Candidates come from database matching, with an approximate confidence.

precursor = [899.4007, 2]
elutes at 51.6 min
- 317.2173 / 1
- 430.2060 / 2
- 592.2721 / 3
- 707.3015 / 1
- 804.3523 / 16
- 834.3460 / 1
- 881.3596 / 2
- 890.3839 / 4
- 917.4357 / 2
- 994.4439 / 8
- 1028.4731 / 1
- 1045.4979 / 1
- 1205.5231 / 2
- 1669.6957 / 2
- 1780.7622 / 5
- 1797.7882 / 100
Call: KWDYC[Carbamidomethyl]QIPDC[Carbamidomethyl]DGLK (99%)
Modified residues: carbamidomethylation on C5 and carbamidomethylation on C10
Elemental formula: C78H116N20O25S2
Intensity explained: 96%
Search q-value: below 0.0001
Neutral mass: 1796.787 Da
Stretches of unproven order: W2-D3, C10-D11, G12-K14
Fragment ions: y3 317.2173; b3 430.2060; y5 592.2721; y6 707.3015; y7 804.3523; b6 881.3596; parent-H2O(2+) 890.3839; y8 917.4357; b7 994.4439; y9-NH3 1028.4731; y9 1045.4979; y10 1205.5231; y13 1669.6957; parent 1797.7882

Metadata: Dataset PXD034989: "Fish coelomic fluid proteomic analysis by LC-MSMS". Enzyme: trypsin. Spectrometer: timsTOF Pro.